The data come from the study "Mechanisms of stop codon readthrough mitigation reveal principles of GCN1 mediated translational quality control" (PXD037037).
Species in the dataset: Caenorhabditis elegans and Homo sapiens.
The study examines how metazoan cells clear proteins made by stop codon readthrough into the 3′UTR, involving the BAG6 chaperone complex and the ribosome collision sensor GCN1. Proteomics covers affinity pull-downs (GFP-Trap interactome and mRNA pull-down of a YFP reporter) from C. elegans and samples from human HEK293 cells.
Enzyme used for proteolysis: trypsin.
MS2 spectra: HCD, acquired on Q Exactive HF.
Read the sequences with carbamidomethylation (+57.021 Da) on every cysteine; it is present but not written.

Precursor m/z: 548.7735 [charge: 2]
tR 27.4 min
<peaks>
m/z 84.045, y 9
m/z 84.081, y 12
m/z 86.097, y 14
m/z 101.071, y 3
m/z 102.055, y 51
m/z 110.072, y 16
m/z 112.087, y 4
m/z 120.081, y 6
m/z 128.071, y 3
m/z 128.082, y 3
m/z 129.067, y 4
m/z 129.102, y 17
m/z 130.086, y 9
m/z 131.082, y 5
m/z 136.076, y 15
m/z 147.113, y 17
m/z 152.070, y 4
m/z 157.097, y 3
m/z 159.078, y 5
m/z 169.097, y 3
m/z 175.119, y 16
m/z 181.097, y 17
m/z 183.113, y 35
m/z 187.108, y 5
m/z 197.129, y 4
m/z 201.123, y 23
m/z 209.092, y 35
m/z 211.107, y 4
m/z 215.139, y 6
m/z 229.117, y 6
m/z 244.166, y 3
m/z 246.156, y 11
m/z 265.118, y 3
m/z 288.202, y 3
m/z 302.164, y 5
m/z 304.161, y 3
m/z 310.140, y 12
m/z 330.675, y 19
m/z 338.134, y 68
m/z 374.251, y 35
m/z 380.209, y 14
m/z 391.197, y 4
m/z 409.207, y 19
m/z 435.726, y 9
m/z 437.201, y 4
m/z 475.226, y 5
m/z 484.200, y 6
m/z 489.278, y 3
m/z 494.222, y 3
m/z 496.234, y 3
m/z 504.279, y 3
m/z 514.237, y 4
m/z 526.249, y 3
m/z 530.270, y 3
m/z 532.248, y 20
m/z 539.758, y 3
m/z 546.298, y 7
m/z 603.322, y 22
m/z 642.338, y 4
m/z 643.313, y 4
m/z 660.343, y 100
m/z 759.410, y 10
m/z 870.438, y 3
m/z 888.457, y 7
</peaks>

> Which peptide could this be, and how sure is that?
[Gln->pyro-Glu]-QPEVGGGDARK
How sure: 99%
Competing matches: n/a

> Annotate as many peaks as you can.
660.343 → y7
338.134 → b3
102.055 → immonium E
209.092 → b2
374.251 → y3
201.123 → internal EV-CO
603.322 → y6
409.207 → a4
330.675 → y7++
181.097 → a2
129.102 → y1-H2O
147.113 → y1
380.209 → y8++
310.140 → a3
84.081 → immonium K-NH3
759.410 → y8
84.045 → a1
130.086 → y1-NH3
435.726 → y9-H2O++
546.298 → y5
888.457 → y9
229.117 → internal EV
302.164 → y6++
643.313 → y7-NH3
642.338 → y7-H2O
112.087 → immonium R-NH3
437.201 → b4
211.107 → internal EV-H2O
489.278 → y4
870.438 → y9-H2O
101.071 → immonium Q
157.097 → internal VG
494.222 → b5

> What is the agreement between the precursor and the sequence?
The computed m/z is 548.7727; the error is therefore +1.4 ppm.

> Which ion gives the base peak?
m/z 660.343 is due to y7, that is, the last 7 residues (GGGDARK), charge 1+.